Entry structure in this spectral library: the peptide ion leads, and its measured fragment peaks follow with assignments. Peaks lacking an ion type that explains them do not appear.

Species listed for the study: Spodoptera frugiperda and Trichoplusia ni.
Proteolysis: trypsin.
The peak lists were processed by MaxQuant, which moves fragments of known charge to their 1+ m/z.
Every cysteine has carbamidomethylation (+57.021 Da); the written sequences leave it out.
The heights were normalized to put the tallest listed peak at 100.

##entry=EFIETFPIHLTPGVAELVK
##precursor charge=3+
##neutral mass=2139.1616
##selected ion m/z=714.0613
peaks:
(1750.972,11.3) <y16>
(1732.964,12.5) <y16-H2O>
(1520.886,13.2) <y14>
(1373.819,33.1) <y13>
(1163.679,48.4) <y11>
(1026.623,24.7) <y10>
(913.536,38.9) <y9>
(812.488,62.5) <y8>
(567.317,9.4) <int. PGVAEL>
(562.336,11.9) <int. PIHLT>
(559.347,9.3) <y5>
(461.287,9.4) <int. PIHL>
(454.230,13.0) <int. PGVAE>
(372.192,14.1) <b3-H2O>
(359.265,10.1) <y3>
(348.203,16.3) <int. PIH>
(325.187,6.6) <int. PGVA>
(277.118,51.5) <b2>
(259.108,20.5) <b2-H2O>
(251.150,21.4) <int. IH>
(249.123,100.0) <a2>
(246.181,16.6) <y2>
(243.133,22.2) <int. IE>
(228.134,10.3) <int. GVA>
(223.155,7.8) <int. IH-CO>
(215.139,15.1) <int. LT>
(211.144,8.1) <int. PI>
(201.087,7.1) <int. AE>
(183.149,18.2) <int. PI-CO>
(155.082,6.8) <int. PG>
(147.113,36.6) <y1>
(130.086,18.1) <y1-NH3>
(129.102,30.1) <y1-H2O>
(120.081,70.6) <F immonium>
(110.072,28.1) <H immonium>
How sure: secure

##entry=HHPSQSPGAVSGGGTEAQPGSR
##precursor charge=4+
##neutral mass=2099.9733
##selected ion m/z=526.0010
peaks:
(1339.608,8.4) <b15-H2O>
(1256.570,4.3) <b14>
(1199.560,4.1) <b13>
(1085.501,4.7) <b11>
(1067.499,6.6) <b11-H2O>
(998.477,19.3) <b10>
(899.412,33.0) <b9>
(881.398,8.7) <b9-H2O>
(871.420,8.0) <a9>
(828.374,25.0) <b8>
(744.361,9.7) <y7>
(674.299,19.5) <b6>
(656.289,21.2) <b6-H2O>
(615.322,22.6) <y6>
(598.295,4.1) <y6-NH3>
(587.268,5.2) <b5>
(544.286,12.2) <y5>
(416.226,100.0) <y4>
(399.199,9.5) <y4-NH3>
(313.149,5.3) <int. PSQ>
(294.137,4.4) <b5 2+>
(285.132,4.2) <b5-H2O 2+>
(275.125,38.7) <b2>
(247.130,3.3) <a2>
(242.114,4.3) <int. SPG>
(226.119,11.1) <int. QP>
(208.616,15.8) <y4 2+>
(202.082,3.3) <int. SGG>
(200.103,6.3) <y4-NH3 2+>
(175.119,11.7) <y1>
(158.092,4.0) <y1-NH3>
(155.082,10.5) <int. PG>
(110.072,44.7) <H immonium>
How sure: secure